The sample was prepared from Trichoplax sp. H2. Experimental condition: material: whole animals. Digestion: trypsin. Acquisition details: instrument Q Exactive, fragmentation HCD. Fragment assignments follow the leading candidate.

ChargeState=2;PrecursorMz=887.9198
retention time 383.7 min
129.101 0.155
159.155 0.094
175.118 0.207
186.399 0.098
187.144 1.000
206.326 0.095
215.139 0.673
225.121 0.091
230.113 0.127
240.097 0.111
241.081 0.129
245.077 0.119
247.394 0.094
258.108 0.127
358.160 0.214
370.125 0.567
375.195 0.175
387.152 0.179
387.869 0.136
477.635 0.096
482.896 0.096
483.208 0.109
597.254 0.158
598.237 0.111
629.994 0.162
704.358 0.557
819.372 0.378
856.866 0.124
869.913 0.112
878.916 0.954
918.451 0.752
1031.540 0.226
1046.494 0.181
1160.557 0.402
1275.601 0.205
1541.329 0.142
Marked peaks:
175.118  y(1)
375.195  y(3)
704.358  y(6)
819.372  y(7)
918.451  y(8)
1031.540  y(9)
1160.557  y(10)
1275.601  y(11)
258.108  b(2)
387.152  b(3)
240.097  b(2)-H2O
241.081  b(2)-NH3
370.125  b(3)-NH3
483.208  b(4)-NH3
597.254  b(5)-H2O
598.237  b(5)-NH3
230.113  a(2)
878.916  p-H2O^2
245.077  internal DE
358.160  internal ELD
Potential peptides:
  QEELDEIVDSIEAER (0.99)
Modifications: none
Mass error: -1.0 ppm
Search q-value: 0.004
Termini: one end was not made by the enzyme